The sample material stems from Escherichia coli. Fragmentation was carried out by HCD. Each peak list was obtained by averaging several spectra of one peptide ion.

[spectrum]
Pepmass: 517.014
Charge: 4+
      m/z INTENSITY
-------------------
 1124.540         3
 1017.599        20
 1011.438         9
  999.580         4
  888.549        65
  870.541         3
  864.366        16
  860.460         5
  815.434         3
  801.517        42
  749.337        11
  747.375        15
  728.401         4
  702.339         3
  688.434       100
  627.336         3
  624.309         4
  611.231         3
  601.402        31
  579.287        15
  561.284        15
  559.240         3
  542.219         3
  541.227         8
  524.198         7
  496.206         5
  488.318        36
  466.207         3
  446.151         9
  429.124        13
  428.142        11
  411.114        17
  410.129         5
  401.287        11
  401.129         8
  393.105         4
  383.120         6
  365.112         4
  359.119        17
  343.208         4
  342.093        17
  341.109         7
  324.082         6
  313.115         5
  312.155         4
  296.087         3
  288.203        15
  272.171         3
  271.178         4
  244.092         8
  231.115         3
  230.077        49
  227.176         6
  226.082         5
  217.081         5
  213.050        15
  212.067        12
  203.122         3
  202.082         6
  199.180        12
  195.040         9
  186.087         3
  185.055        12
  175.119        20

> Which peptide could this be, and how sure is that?
#1 C[Carbamidomethyl]SGTGTVRDNESLSLSILR (confidence 0.99)

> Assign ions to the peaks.
175.119 y1, 288.203 y2, 401.287 y3, 488.318 y4, 601.402 y5, 688.434 y6, 801.517 y7, 888.549 y8, 1017.599 y9, 271.178 y2-NH3, 870.541 y8-H2O, 999.580 y9-H2O, 199.180 int IL-CO, 202.082 int DN-CO, 217.081 int ES, 226.082 int NE-H2O, 227.176 int IL, 230.077 int DN, 244.092 int NE, 341.109 int DNE-H2O, 359.119 int DNE, 446.151 int DNES

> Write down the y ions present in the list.
y1, y2, y3, y4, y5, y6, y7, y8 and y9.

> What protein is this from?
Ribonuclease E (rne, P21513), residues 407 to 425.